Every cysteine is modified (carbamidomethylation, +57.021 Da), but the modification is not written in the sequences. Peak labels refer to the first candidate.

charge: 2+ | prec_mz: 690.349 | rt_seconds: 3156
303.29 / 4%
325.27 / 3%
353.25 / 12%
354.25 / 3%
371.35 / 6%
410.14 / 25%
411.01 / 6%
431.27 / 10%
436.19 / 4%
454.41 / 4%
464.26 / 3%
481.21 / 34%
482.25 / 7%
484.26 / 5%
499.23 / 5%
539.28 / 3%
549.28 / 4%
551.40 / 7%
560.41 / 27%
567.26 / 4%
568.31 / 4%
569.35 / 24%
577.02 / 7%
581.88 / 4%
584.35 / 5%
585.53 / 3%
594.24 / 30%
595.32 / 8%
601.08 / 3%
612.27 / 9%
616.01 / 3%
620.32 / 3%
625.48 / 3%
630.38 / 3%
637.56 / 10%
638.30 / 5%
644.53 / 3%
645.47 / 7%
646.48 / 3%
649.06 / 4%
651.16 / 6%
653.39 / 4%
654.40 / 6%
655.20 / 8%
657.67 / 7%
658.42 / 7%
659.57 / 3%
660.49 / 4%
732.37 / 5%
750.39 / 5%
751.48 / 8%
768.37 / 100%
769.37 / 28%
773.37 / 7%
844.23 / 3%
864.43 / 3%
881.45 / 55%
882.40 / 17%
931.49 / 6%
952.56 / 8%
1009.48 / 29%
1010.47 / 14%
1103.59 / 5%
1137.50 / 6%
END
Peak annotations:
ion	m/z
y2 +QR	303.29
y3 +Q	431.27
y4 +Y	594.24
y6 +SS	768.37
y7 +L	881.45
y8 +A	952.56
y9 +G	1009.48
y10 +Q	1137.50
y10^2+	569.35
b5	499.23
b6 +L	612.27
y6-18	750.39
y7-17	864.43
y10-18^2+	560.41
b3-18	353.25
b4-18	410.14
b5-18	481.21
b9-18	931.49
a6	584.35
b4-18 isotope	411.01
y7 isotope	882.40
y9 isotope	1010.47
Proposed sequence: ELQGALSSYQQR
Estimated probability: 99%
Modifications: none
Formula: C58H94N18O21
Share of listed intensity explained: 66%
Bonds covered: 8 of 11
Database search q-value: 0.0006
Observed mass: 1378.683 Da
Order taken from the database: E1-L2, Q11-R12

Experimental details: The biological source of the sample is Arabidopsis thaliana. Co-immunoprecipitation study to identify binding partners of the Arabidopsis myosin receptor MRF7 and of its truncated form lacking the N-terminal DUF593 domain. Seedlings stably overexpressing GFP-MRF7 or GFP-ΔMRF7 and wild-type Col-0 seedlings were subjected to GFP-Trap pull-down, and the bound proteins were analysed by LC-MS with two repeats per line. Sample details: strain: Col-0; material: whole seedlings; genotype: overexpression of GFP-ΔMRF7 (lacking DUF593); treatment: GFP-Trap pull-down; time: 2 weeks; medium: half-strength MS agar; extract: GFP-Trap co-immunoprecipitate, in-gel trypsin digest. Digestion was done with trypsin. Data were collected with CID fragmentation on LTQ Orbitrap Velos. Fragment masses are of low resolution, good to about 0.5 m/z.